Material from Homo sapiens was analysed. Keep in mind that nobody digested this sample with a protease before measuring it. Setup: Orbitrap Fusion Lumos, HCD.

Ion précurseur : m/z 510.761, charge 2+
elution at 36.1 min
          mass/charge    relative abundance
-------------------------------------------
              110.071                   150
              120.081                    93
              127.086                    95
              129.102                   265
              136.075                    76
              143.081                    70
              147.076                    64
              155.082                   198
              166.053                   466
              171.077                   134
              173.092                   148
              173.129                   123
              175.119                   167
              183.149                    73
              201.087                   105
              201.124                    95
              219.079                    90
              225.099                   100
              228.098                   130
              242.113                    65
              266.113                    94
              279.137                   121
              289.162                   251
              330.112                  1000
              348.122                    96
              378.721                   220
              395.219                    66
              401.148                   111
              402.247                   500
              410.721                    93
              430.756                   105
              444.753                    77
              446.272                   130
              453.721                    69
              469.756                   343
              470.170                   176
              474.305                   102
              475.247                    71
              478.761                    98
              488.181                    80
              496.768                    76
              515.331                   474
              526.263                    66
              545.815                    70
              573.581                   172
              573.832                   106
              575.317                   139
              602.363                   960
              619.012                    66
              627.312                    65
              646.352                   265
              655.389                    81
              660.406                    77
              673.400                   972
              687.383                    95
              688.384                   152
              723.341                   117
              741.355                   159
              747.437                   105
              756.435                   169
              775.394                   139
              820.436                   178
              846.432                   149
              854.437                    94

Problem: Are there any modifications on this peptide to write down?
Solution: Yes. Reportable: oxidation on M3.

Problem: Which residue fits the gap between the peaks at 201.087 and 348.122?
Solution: Subtraction gives 147.035, which matches the residue mass of methionine (M) with oxidation (147.035).

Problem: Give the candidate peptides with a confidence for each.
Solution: EAM(+15.99)ASIINR
Certainty: 0.99

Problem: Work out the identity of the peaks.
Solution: 173.092 -> a2, 173.129 -> int SI-28, 175.119 -> y1, 201.087 -> b2, 201.124 -> int SI, 219.079 -> int AM(+15.99), 289.162 -> y2, 330.112 -> b3-18, 348.122 -> b3, 378.721 -> y7-64^2+, 401.148 -> b4-18, 402.247 -> y3, 410.721 -> y7^2+, 478.761 -> parent-64^2+, 488.181 -> b5-18, 515.331 -> y4, 602.363 -> y5, 655.389 -> y6-18, 673.400 -> y6, 756.435 -> y7-64, 820.436 -> y7
Probably co-isolated: SHSLTTNIM(+15.99), charge 2, m/z 510.25; its peaks: 166.053 -> y1, 225.099 -> b2, 279.137 -> y2, 526.263 -> b5, 627.312 -> b6, 741.355 -> b7, 854.437 -> b8